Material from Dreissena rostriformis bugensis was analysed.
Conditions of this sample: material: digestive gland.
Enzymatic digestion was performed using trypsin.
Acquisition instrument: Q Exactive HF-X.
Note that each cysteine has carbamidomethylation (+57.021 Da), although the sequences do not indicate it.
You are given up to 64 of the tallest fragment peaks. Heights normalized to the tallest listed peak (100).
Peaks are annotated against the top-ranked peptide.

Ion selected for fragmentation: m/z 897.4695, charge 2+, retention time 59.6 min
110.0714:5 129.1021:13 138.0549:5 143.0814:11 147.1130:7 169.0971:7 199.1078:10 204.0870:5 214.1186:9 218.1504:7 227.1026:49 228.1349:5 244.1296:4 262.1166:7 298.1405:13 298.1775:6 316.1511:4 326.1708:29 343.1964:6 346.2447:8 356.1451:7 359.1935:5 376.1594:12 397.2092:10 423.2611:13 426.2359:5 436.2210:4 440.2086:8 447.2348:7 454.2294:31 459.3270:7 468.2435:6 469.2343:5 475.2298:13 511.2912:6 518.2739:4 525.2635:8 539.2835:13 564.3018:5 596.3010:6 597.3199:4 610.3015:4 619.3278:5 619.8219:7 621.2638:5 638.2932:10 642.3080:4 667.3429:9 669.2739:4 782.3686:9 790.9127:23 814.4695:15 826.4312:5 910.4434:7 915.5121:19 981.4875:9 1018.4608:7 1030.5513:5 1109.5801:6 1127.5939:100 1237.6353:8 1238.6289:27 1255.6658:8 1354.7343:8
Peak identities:
| m/z | ion |
|---|---|
| 129.1021 | y1-H2O |
| 143.0814 | b2 |
| 147.1130 | y1 |
| 169.0971 | AP internal |
| 199.1078 | TP internal |
| 214.1186 | b3 |
| 218.1504 | y2 |
| 227.1026 | PE internal |
| 228.1349 | VQ internal |
| 298.1405 | APE internal |
| 326.1708 | PEV internal |
| 346.2447 | y3 |
| 356.1451 | PEE internal |
| 397.2092 | APEV internal |
| 440.2086 | b5 |
| 454.2294 | PEVQ internal |
| 459.3270 | y4 |
| 511.2912 | a6 |
| 539.2835 | b6 |
| 564.3018 | y10^2 |
| 619.3278 | y11-H2O^2 |
| 619.8219 | y11-NH3^2 |
| 667.3429 | b7 |
| 669.2739 | PDTPEE internal |
| 790.9127 | y14^2 |
| 814.4695 | y7 |
| 826.4312 | y15^2 |
| 915.5121 | y8 |
| 1030.5513 | y9 |
| 1109.5801 | y10-H2O |
| 1127.5939 | y10 |
| 1237.6353 | y11-H2O |
| 1238.6289 | y11-NH3 |
| 1255.6658 | y11 |
| 1354.7343 | y12 |
What it could be:
1) AAAPEVQPDTPEELKAK - 99%
Elemental formula: C78H128N20O28; Calculated monoisotopic mass: 1792.9207 Da; Precursor error: +2.1 ppm; Matched intensity: 73%; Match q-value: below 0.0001; Neutral mass: 1792.924 Da; Stretches of unproven order: P4-E5, P11-E13